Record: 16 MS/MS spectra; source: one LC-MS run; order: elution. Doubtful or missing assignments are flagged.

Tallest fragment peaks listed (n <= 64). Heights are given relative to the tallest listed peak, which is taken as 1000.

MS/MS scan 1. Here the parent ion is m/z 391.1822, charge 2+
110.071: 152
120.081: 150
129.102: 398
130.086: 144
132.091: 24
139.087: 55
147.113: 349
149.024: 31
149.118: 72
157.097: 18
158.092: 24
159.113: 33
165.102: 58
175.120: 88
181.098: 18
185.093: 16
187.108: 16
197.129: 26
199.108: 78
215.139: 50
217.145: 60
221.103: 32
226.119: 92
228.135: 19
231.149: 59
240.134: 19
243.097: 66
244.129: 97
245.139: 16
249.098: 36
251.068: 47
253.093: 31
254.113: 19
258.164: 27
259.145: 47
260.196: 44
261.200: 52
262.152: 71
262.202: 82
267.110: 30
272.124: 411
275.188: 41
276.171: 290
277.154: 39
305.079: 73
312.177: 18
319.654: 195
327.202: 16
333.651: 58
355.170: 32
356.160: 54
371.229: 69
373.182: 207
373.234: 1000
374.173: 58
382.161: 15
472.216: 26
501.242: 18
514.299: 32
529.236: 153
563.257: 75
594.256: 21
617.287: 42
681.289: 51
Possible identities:
1. VSGDM(ox)QK as its M+1 isotope (tentative)
Peaks accounted for: 129.102 [y1-H2O], 130.086 [y1-NH3], 147.113 [y1], 159.113 [a2], 187.108 [b2], 226.119 [b3-H2O], 244.129 [b3], 594.256 [y5], 617.287 [y6-CH4SO], 681.289 [y6]

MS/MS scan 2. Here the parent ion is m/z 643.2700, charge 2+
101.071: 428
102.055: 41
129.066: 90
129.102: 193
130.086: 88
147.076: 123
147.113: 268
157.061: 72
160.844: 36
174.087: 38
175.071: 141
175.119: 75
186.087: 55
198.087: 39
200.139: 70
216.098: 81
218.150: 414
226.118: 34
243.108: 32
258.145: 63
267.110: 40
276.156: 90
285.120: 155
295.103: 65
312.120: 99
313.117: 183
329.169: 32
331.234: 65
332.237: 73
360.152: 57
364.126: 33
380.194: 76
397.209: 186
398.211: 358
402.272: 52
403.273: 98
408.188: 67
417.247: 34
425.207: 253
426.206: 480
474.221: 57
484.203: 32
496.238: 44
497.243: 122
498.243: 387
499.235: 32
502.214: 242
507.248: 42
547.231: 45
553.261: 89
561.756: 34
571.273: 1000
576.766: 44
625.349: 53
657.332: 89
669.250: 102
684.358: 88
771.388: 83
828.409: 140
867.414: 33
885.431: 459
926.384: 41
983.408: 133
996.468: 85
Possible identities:
1. SSQGGSLPS(ph)EEK (fairly confident)
Peaks accounted for: 101.071 [Imm-Q], 102.055 [Imm-E], 129.102 [y1-H2O], 130.086 [y1-NH3], 147.076 [a2], 147.113 [y1], 157.061 [b2-H2O], 175.071 [b2], 243.108 [QGG internal], 258.145 [y2-H2O], 276.156 [y2], 285.120 [b3-H2O], 360.152 [b4], 474.221 [y4-H3PO4], 507.248 [y10-H3PO4 2+], 547.231 [y10-H2O 2+], 571.273 [y5-H3PO4], 669.250 [y5], 684.358 [y6-H3PO4], 771.388 [y7-H3PO4], 828.409 [y8-H3PO4], 885.431 [y9-H3PO4], 926.384 [y8], 983.408 [y9]

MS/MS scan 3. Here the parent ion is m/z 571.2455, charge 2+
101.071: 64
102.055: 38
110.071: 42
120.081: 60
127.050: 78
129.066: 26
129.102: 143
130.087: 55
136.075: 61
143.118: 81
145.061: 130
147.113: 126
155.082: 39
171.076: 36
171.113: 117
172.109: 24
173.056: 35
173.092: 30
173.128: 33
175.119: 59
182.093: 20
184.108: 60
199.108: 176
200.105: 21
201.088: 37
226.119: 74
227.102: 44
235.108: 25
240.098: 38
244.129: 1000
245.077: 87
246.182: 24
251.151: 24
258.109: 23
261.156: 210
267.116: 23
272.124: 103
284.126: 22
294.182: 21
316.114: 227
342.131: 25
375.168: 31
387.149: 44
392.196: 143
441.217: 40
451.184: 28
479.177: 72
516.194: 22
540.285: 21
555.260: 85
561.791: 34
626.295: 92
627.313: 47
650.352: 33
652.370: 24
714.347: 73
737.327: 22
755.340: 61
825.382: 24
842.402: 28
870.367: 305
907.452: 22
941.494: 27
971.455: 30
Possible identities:
1. (cam)-DVDEAYMNK (fairly confident)
Peaks accounted for: 102.055 [Imm-E], 129.102 [y1-H2O], 130.087 [y1-NH3], 136.075 [Imm-Y], 145.061 [a1], 147.113 [y1], 173.056 [b1], 173.092 [EA-CO internal], 201.088 [EA internal], 235.108 [AY internal], 244.129 [a2], 245.077 [DE internal], 261.156 [y2], 272.124 [b2], 316.114 [DEA internal], 375.168 [y3-NH3], 387.149 [b3], 392.196 [y3], 479.177 [DEAY internal], 516.194 [b4], 555.260 [y4], 626.295 [y5], 737.327 [y6-H2O], 755.340 [y6], 870.367 [y7]

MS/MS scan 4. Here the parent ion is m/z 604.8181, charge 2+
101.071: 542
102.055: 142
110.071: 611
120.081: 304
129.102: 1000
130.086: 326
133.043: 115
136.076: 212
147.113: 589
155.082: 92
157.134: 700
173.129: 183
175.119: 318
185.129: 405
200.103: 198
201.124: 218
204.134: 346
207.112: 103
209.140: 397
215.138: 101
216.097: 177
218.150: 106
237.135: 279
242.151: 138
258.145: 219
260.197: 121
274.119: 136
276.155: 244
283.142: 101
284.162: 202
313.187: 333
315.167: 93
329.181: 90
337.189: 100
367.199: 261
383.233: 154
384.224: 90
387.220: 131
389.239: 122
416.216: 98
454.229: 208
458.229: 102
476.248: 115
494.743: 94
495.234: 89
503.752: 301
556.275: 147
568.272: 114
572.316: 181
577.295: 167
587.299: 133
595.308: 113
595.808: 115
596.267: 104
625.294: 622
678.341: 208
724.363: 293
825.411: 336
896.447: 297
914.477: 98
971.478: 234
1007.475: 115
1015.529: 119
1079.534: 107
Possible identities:
1. KTEAELEM(ox)LK as its M+1 isotope (tentative)
Peaks accounted for: 102.055 [Imm-E], 129.102 [y1-H2O], 130.086 [y1-NH3], 147.113 [y1], 260.197 [y2], 416.216 [y7-H2O 2+], 572.316 [prec-CH4SO 2+], 595.308 [prec-H2O 2+], 595.808 [prec-NH3 2+], 914.477 [y8-CH4SO], 1015.529 [y9-CH4SO], 1079.534 [y9]

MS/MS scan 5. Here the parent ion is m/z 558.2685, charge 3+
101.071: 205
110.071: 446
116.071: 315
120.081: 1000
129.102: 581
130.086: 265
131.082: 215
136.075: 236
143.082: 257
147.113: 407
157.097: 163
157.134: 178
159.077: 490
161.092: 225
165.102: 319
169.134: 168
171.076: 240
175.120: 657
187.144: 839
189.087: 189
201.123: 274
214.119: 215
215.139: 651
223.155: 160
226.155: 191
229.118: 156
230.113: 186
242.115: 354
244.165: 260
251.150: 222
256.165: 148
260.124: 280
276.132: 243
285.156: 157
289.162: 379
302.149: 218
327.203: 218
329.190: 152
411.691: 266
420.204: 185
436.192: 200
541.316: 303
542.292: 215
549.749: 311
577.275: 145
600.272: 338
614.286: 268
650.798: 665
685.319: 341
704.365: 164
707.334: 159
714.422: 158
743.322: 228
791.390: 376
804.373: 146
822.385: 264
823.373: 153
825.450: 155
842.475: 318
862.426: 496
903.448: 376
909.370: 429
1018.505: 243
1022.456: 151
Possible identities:
1. TGTITTFEHAH(cam)NMR (leaning)
Peaks accounted for: 110.071 [Imm-H], 120.081 [Imm-F], 131.082 [a2], 159.077 [b2], 175.120 [y1], 242.115 [b3-H2O], 260.124 [b3], 411.691 [y6 2+], 420.204 [y3], 549.749 [y8 2+], 600.272 [y9 2+], 614.286 [y4], 650.798 [y10 2+], 685.319 [y5], 704.365 [b7-H2O], 707.334 [y11 2+], 822.385 [y6]

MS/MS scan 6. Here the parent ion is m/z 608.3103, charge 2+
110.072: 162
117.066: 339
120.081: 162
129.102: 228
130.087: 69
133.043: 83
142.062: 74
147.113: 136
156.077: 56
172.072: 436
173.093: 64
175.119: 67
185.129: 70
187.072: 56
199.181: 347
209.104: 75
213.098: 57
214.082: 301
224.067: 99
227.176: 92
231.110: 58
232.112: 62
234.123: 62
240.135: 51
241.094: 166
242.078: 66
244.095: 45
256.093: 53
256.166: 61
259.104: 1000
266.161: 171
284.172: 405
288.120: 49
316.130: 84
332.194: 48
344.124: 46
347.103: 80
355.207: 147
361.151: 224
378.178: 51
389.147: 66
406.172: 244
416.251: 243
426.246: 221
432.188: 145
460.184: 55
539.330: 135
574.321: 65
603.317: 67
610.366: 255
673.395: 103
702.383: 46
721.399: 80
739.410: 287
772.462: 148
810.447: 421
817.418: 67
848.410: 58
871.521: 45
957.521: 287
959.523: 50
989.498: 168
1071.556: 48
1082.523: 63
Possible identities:
1. (cam)-SNFAEALAAHK (fairly confident)
Peaks accounted for: 110.072 [Imm-H], 117.066 [a1], 120.081 [Imm-F], 129.102 [y1-H2O], 130.087 [y1-NH3], 147.113 [y1], 185.129 [AL internal], 209.104 [AH internal], 231.110 [a2], 241.094 [b2-H2O], 242.078 [b2-NH3], 256.166 [ALA internal], 259.104 [b2], 266.161 [y2-H2O], 284.172 [y2], 355.207 [y3], 378.178 [a3], 389.147 [b3-NH3], 406.172 [b3], 426.246 [y4], 460.184 [b4-NH3], 539.330 [y5], 610.366 [y6], 721.399 [y7-H2O], 739.410 [y7], 810.447 [y8], 957.521 [y9], 1071.556 [y10]

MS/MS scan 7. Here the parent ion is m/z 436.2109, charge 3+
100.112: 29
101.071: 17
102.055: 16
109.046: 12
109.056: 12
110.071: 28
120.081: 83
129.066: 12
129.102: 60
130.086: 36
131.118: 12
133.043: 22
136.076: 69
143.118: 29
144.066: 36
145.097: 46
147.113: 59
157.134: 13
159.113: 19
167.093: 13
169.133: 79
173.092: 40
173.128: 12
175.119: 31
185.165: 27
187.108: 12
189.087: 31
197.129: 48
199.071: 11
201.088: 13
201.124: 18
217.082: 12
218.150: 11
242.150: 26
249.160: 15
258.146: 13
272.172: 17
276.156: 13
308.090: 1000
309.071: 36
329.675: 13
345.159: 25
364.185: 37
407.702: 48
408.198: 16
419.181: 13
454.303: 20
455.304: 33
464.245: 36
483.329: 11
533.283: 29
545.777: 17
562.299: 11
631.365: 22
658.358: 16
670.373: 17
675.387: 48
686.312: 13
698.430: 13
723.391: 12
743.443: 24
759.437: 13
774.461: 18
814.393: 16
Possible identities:
1. DTYLSH(cam)FNPR (leaning)
Peaks accounted for: 110.071 [Imm-H], 120.081 [Imm-F], 136.076 [Imm-Y], 175.119 [y1], 189.087 [a2], 199.071 [b2-H2O], 217.082 [b2], 272.172 [y2], 364.185 [y5 2+], 407.702 [y6 2+], 464.245 [y7 2+], 533.283 [y4], 545.777 [y8 2+], 814.393 [y6]

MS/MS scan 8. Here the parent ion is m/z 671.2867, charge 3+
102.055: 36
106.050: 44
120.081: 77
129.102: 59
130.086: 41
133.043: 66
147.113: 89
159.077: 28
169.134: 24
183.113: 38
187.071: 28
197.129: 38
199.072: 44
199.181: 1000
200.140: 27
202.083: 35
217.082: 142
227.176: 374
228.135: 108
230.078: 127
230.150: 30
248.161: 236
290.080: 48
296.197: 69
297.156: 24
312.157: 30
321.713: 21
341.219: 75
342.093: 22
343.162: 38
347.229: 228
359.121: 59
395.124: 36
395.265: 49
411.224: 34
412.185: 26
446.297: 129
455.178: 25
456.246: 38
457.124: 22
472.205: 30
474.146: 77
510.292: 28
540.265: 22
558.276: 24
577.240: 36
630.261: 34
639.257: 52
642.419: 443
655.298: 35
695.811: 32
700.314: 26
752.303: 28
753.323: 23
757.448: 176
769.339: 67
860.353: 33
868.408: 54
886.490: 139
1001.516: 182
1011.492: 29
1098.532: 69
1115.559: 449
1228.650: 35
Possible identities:
1. GEM(ox)SRPGEVC(cam)SALNLC(cam)ES (tentative)
2. GEMSRP(ox)GEVC(cam)SALNLC(cam)ES (doubtful)
The fragments leave the site open.
Peaks accounted for for the first candidate: 102.055 [Imm-E], 106.050 [y1], 133.043 [Imm-C(cam)], 159.077 [a2], 187.071 [b2], 217.082 [y2-H2O], 395.124 [y3], 577.240 [b5], 630.261 [b12-H2O 2+], 639.257 [b12 2+], 695.811 [b13 2+], 860.353 [b8]

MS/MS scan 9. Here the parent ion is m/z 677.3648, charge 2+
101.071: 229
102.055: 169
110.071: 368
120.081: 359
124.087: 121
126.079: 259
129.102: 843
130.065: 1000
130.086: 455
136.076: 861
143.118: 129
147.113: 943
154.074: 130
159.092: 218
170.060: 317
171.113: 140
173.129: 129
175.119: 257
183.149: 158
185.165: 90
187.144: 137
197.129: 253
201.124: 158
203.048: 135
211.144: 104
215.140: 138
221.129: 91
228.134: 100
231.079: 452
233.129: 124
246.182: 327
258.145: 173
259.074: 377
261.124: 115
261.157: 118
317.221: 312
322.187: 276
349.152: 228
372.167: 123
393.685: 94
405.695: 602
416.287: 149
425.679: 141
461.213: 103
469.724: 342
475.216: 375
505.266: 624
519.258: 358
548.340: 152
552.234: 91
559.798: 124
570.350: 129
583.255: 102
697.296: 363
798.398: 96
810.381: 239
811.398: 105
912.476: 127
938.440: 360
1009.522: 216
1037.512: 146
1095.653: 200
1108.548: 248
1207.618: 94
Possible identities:
1. M(ox)E(-h2o)PLNNLQVAVK (fairly confident)
Peaks accounted for: 101.071 [Imm-Q], 129.102 [y1-H2O], 130.086 [y1-NH3], 147.113 [y1], 231.079 [a2], 246.182 [y2], 259.074 [b2], 317.221 [y3], 416.287 [y4], 519.258 [b5-CH4SO], 583.255 [b5], 697.296 [b6], 810.381 [b7], 938.440 [b8], 1037.512 [b9], 1095.653 [y10], 1108.548 [b10], 1207.618 [b11]

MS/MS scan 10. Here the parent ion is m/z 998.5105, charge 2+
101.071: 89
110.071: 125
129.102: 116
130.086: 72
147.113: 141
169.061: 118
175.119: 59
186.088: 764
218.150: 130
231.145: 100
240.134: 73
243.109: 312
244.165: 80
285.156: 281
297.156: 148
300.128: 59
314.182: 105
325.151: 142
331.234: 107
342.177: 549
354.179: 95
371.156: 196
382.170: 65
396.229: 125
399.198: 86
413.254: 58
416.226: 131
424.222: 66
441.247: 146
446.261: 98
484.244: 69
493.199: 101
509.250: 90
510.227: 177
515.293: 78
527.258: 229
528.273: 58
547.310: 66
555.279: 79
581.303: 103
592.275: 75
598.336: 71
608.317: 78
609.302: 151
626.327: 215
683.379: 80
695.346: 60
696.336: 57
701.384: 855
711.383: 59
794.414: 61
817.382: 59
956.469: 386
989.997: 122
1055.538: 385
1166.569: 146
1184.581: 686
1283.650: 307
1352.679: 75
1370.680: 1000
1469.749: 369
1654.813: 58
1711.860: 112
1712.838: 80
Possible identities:
1. GQVGGQVSVEVD(-h2o)SAPGTDLAK (leaning)
2. GQVGGQVSVEVDS(-h2o)APGTDLAK (doubtful)
The fragments leave the site open.
Peaks accounted for for the first candidate: 101.071 [Imm-Q], 129.102 [y1-H2O], 130.086 [y1-NH3], 147.113 [y1], 169.061 [b2-NH3], 186.088 [b2], 218.150 [y2], 243.109 [GGQ internal], 285.156 [b3], 314.182 [a4], 325.151 [b4-NH3], 331.234 [y3], 342.177 [b4], 371.156 [PGTD internal], 382.170 [b5-NH3], 399.198 [b5], 446.261 [y4], 484.244 [PGTDL internal], 509.250 [b6-H2O], 510.227 [b6-NH3], 527.258 [b6], 528.273 [y11 2+], 547.310 [y5], 555.279 [PGTDLA internal], 608.317 [b7-H2O], 609.302 [b7-NH3], 626.327 [b7], 683.379 [y7-H2O], 695.346 [b8-H2O], 696.336 [b8-NH3], 701.384 [y7], 794.414 [b9-H2O], 956.469 [y10], 989.997 [prec-NH3 2+], 1055.538 [y11], 1166.569 [y12-H2O], 1184.581 [y12], 1283.650 [y13], 1352.679 [y14-H2O], 1370.680 [y14], 1469.749 [y15], 1711.860 [y18]

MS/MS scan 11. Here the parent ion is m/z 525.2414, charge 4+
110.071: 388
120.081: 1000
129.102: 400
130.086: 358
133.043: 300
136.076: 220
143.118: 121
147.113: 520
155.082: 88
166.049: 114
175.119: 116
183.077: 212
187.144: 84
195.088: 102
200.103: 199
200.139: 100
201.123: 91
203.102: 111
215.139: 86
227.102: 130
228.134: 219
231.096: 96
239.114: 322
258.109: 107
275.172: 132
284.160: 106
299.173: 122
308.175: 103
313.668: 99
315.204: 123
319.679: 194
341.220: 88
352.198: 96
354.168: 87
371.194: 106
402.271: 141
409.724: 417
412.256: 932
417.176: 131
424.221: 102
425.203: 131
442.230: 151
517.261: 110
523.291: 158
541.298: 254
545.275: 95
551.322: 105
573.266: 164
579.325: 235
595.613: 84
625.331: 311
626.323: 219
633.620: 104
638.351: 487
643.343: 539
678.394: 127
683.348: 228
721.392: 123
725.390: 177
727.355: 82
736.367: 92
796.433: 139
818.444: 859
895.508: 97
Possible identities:
1. AQN(deam)GLC(cam)HYFSGSHSGFSIK (leaning)
Peaks accounted for: 110.071 [Imm-H], 120.081 [Imm-F], 129.102 [y1-H2O], 130.086 [y1-NH3], 133.043 [Imm-C(cam)], 136.076 [Imm-Y], 147.113 [y1], 183.077 [b2-NH3], 200.103 [b2], 319.679 [y6 2+], 551.322 [y5], 633.620 [y17 3+], 638.351 [y6]

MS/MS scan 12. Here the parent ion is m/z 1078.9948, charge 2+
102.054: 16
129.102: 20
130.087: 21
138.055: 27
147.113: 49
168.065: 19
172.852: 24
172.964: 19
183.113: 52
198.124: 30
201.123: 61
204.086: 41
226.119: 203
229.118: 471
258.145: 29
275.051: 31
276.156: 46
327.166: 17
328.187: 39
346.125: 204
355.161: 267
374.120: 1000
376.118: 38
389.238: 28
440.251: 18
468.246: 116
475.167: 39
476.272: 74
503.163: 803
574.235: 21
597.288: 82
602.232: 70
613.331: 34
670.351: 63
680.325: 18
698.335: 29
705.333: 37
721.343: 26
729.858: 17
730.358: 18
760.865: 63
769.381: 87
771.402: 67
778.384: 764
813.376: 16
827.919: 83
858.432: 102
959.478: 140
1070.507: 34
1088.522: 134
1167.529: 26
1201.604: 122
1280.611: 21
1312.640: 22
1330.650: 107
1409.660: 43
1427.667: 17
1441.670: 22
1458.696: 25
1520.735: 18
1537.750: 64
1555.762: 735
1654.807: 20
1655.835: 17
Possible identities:
1. C(pyrocam)MVEVPQELETSTGHSLEK (leaning)
Peaks accounted for: 102.054 [Imm-E], 129.102 [y1-H2O], 130.087 [y1-NH3], 147.113 [y1], 183.113 [SL-H2O internal], 198.124 [PQ-CO internal], 201.123 [SL internal], 226.119 [PQ internal], 229.118 [VE internal], 258.145 [y2-H2O], 275.051 [b2], 276.156 [y2], 328.187 [VEV internal], 346.125 [a3], 355.161 [PQE internal], 374.120 [b3], 389.238 [y3], 468.246 [PQEL internal], 475.167 [a4], 476.272 [y4], 503.163 [b4], 574.235 [a5], 597.288 [PQELE internal], 602.232 [b5], 613.331 [y5], 670.351 [y6], 698.335 [PQELET internal], 721.343 [y13-NH3 2+], 729.858 [y13 2+], 730.358 [y13 2+ iso1], 769.381 [y14-H2O 2+], 771.402 [y7], 778.384 [y14 2+], 827.919 [y15 2+], 858.432 [y8], 959.478 [y9], 1070.507 [y10-H2O], 1088.522 [y10], 1201.604 [y11], 1312.640 [y12-H2O], 1330.650 [y12], 1441.670 [y13-NH3], 1458.696 [y13], 1537.750 [y14-H2O], 1555.762 [y14]

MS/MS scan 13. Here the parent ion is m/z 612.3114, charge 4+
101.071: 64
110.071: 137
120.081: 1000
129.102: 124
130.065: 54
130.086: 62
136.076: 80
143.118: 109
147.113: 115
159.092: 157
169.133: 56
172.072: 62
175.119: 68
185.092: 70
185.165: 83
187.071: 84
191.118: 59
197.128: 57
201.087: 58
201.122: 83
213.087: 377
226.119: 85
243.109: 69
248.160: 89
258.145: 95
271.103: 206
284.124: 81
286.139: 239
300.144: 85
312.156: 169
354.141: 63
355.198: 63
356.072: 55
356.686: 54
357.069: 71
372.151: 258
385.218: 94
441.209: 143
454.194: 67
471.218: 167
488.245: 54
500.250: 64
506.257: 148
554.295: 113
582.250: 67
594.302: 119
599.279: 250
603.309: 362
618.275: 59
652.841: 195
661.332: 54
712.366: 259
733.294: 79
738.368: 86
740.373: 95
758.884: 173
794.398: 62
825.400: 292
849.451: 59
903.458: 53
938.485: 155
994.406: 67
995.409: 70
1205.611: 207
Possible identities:
1. (cam)-GGAEVQIFAPDVPQMHVIDHTK (tentative)
Peaks accounted for: 101.071 [Imm-Q], 110.071 [Imm-H], 120.081 [Imm-F], 129.102 [y1-H2O], 130.086 [y1-NH3], 147.113 [y1], 169.133 [VP-CO internal], 172.072 [b2], 185.092 [PD-CO internal], 197.128 [VP internal], 201.087 [AE internal], 213.087 [PD internal], 226.119 [PQ internal], 243.109 [b3], 248.160 [y2], 284.124 [APD internal], 312.156 [PDV internal], 354.141 [b4-H2O], 372.151 [b4], 385.218 [y3], 471.218 [b5], 500.250 [y4], 506.257 [y13 3+], 582.250 [b6-NH3], 594.302 [y10-H2O 2+], 599.279 [b6], 603.309 [y10 2+], 652.841 [y11 2+], 712.366 [b7], 758.884 [y13 2+], 794.398 [y14 2+], 849.451 [y7], 1205.611 [y10]

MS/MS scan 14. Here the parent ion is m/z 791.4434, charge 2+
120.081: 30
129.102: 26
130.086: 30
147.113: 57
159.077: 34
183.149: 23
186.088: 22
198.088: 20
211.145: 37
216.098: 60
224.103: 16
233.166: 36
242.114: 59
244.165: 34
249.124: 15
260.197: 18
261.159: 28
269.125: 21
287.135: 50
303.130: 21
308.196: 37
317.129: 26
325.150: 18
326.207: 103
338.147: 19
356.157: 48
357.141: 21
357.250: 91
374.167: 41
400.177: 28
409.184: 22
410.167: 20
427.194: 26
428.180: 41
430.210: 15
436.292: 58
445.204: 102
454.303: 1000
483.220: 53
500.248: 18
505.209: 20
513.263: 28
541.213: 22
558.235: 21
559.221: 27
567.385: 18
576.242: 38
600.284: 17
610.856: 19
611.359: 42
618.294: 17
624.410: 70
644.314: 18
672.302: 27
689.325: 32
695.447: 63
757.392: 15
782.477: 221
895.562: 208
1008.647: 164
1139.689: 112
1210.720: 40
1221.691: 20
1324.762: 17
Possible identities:
1. AST(-h2o)NAM(ox)LISAGLPPLK (leaning)
2. AS(-h2o)TNAM(ox)LISAGLPPLK (doubtful)
The fragments leave the site open.
Peaks accounted for for the first candidate: 129.102 [y1-H2O], 130.086 [y1-NH3], 147.113 [y1], 159.077 [b2], 183.149 [LP-CO internal], 186.088 [NA internal], 198.088 [T(-h2o)N internal], 211.145 [LP internal], 216.098 [SAG internal], 224.103 [b3-H2O], 242.114 [b3], 260.197 [y2], 269.125 [T(-h2o)NA internal], 308.196 [LPP internal], 338.147 [b4-H2O], 356.157 [b4], 357.250 [y3], 409.184 [b5-H2O], 410.167 [b5-NH3], 427.194 [b5], 436.292 [y4-H2O], 454.303 [y4], 567.385 [y5], 624.410 [y6], 695.447 [y7], 782.477 [y8], 895.562 [y9], 1008.647 [y10]

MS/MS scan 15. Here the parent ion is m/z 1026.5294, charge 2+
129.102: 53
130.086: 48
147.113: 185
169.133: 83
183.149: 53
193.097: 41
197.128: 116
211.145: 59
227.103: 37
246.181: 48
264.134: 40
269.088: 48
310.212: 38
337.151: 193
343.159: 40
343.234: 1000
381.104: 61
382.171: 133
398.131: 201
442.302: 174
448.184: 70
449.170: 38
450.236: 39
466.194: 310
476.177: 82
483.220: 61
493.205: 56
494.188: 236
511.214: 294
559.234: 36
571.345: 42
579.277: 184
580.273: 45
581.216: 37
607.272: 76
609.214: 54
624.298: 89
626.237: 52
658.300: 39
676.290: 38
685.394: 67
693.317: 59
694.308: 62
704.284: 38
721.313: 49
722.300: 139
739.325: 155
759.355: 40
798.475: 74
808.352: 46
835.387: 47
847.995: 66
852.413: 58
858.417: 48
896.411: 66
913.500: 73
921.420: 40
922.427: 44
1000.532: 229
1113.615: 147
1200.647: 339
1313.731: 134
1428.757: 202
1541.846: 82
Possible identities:
1. LD(-h2o)GNELDLSLSDLNEVPVK (fairly confident)
Peaks accounted for: 129.102 [y1-H2O], 130.086 [y1-NH3], 147.113 [y1], 169.133 [VP-CO internal], 193.097 [b2-H2O], 197.128 [VP internal], 246.181 [y2], 269.088 [D(-h2o)GN internal], 343.159 [DLN internal], 343.234 [y3], 382.171 [b4], 398.131 [D(-h2o)GNE internal], 442.302 [y4], 483.220 [a5], 493.205 [b5-H2O], 494.188 [b5-NH3], 511.214 [b5], 571.345 [y5], 607.272 [b6-NH3], 624.298 [b6], 685.394 [y6], 721.313 [b7-H2O], 722.300 [b7-NH3], 739.325 [b7], 798.475 [y7], 835.387 [b8-NH3], 852.413 [b8], 913.500 [y8], 1000.532 [y9], 1113.615 [y10], 1200.647 [y11], 1313.731 [y12], 1428.757 [y13], 1541.846 [y14]

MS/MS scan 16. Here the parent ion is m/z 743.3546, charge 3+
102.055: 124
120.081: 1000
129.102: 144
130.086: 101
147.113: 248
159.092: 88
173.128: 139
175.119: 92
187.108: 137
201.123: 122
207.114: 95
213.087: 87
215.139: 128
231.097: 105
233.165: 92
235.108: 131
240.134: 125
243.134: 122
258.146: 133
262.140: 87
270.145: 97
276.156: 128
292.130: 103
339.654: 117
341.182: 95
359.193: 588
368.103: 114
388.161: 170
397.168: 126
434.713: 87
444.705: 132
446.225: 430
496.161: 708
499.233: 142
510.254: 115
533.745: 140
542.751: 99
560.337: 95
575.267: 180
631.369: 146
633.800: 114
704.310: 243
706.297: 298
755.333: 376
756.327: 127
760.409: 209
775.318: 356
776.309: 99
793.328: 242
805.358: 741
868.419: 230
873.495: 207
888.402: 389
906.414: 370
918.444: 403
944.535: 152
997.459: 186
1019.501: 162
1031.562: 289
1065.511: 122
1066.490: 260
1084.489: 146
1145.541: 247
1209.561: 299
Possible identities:
1. C(pyrocam)SHQPISLLGSFLTEESPDK (leaning)
Peaks accounted for: 102.055 [Imm-E], 120.081 [Imm-F], 129.102 [y1-H2O], 130.086 [y1-NH3], 147.113 [y1], 173.128 [IS-CO internal], 201.123 [IS internal], 207.114 [SF-CO internal], 213.087 [PD internal], 215.139 [LT internal], 231.097 [TE internal], 235.108 [SF internal], 240.134 [LGS-H2O internal], 258.146 [LGS internal], 262.140 [y2], 292.130 [GSF internal], 341.182 [y3-H2O], 359.193 [y3], 368.103 [b3], 388.161 [b7-H2O 2+], 397.168 [b7 2+], 444.705 [b8-H2O 2+], 446.225 [y4], 496.161 [b4], 510.254 [b9 2+], 575.267 [y5], 704.310 [y6], 706.297 [b6], 775.318 [b7-H2O], 776.309 [b7-NH3], 793.328 [b7], 805.358 [y7], 888.402 [b8-H2O], 906.414 [b8], 918.444 [y8], 1019.501 [b9], 1065.511 [y9], 1145.541 [b11-H2O], 1209.561 [y11]

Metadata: The study covers Homo sapiens and Mus musculus. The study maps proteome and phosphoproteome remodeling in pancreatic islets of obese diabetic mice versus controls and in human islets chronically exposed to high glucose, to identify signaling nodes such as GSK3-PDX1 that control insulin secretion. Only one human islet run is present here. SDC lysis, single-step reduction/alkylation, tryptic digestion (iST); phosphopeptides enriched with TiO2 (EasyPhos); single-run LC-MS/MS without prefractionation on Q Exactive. Experimental condition: material: pancreatic islets. Digested with trypsin. Instrument: Q Exactive; fragmentation: HCD.